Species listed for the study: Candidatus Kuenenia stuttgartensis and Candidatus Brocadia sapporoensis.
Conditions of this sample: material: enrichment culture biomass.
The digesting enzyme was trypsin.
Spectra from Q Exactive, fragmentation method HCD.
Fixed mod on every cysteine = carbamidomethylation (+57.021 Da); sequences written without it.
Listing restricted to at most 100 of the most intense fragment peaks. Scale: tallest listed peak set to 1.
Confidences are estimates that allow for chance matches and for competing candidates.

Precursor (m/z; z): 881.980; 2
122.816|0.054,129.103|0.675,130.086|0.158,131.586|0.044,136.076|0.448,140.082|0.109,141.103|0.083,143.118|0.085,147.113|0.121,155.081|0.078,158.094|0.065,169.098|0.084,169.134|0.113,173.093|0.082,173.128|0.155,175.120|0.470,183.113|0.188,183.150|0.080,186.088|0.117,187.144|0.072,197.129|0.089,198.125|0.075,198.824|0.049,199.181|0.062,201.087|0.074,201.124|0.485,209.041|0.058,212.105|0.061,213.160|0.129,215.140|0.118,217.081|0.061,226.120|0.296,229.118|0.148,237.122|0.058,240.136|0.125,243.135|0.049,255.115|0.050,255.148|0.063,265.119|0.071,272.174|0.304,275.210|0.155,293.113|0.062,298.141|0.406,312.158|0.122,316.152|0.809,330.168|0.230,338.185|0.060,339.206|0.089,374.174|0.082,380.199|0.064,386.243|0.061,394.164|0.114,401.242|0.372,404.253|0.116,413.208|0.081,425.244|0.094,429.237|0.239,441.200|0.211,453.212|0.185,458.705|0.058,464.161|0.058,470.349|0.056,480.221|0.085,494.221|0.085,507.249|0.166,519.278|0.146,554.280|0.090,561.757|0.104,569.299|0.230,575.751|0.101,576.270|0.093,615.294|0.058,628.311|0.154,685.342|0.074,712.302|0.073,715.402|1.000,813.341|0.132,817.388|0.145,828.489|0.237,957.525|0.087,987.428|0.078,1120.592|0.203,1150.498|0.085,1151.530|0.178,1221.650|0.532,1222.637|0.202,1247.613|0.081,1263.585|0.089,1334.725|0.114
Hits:
1. VTDIITYEIPVDEKK: very strong, 99%
Formula: C80H131N17O27
Theoretical neutral mass: 1761.9400 Da
Intensity explained: 62%
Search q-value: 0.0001
Precursor neutral mass: 1761.945 Da
Order taken from the database: V1-T2, P10-V11
Annotated peaks: 129.103 -> y1-H2O, 130.086 -> y1-NH3, 136.076 -> imm Y, 147.113 -> y1, 169.134 -> internal PV-CO, 173.128 -> a2, 183.113 -> b2-H2O, 187.144 -> internal IT-CO, 197.129 -> internal PV, 201.124 -> b2, 215.140 -> internal IT, 217.081 -> internal TD, 229.118 -> internal DI, 237.122 -> internal TY-CO, 243.135 -> internal EI, 265.119 -> internal TY, 275.210 -> y2, 293.113 -> internal YE, 298.141 -> b3-H2O, 312.158 -> internal PVD, 316.152 -> b3, 330.168 -> internal TDI, 386.243 -> y3-H2O, 394.164 -> internal TYE, 401.242 -> a4, 404.253 -> y3, 425.244 -> internal IPVD, 429.237 -> b4, 441.200 -> internal PVDE, 507.249 -> internal ITYE, 519.278 -> y4, 569.299 -> internal PVDEK, 715.402 -> y6, 828.489 -> y7, 957.525 -> y8, 1120.592 -> y9, 1221.650 -> y10, 1334.725 -> y11